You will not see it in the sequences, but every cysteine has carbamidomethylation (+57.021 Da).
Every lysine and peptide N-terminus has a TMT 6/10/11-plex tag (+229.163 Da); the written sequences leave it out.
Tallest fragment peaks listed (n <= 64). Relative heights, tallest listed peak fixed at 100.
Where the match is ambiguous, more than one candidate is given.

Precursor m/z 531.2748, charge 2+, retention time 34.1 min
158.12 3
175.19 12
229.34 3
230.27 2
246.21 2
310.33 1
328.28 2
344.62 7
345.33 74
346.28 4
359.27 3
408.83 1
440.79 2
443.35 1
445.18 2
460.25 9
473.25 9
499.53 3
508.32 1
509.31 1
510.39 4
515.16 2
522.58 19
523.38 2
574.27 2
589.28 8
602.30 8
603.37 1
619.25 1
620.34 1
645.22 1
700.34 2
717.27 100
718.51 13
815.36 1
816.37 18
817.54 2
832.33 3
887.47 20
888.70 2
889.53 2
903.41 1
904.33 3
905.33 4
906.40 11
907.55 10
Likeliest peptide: NEEDVAR (almost certain)
Mods: only the fixed ones; Elemental formula: C40[13C]4H73N12[15N]O17; Theoretical neutral mass: 1060.5352 Da; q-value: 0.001; Protein match: Glycine-rich RNA binding protein (PAPYR_9071, A0ABQ8U990); Residues: 334-340; Observed mass: 1060.535 Da
Peak assignments:
158.12 → y1-NH3
175.19 → y1
328.28 → y3-NH3
345.33 → y3
460.25 → y4
473.25 → b2
522.58 → parent-H2O²⁺
589.28 → y5
602.30 → b3
603.37 → b3 13C
717.27 → b4
816.37 → b5
817.54 → b5 13C
887.47 → b6

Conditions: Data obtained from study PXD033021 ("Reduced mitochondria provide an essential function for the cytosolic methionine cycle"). Sample from Paratrimastix pyriformis. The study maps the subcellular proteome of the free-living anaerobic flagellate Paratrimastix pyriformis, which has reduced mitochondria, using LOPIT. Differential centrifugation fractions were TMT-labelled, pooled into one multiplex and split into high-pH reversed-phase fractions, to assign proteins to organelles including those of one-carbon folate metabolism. Experimental condition: material: cells; tmt channels: differential centrifugation subcellular fractions (LOPIT). The peptides result from digestion with trypsin. Instrument and fragmentation method: Orbitrap Fusion, CID. Fragment m/z values are accurate only to about 0.5.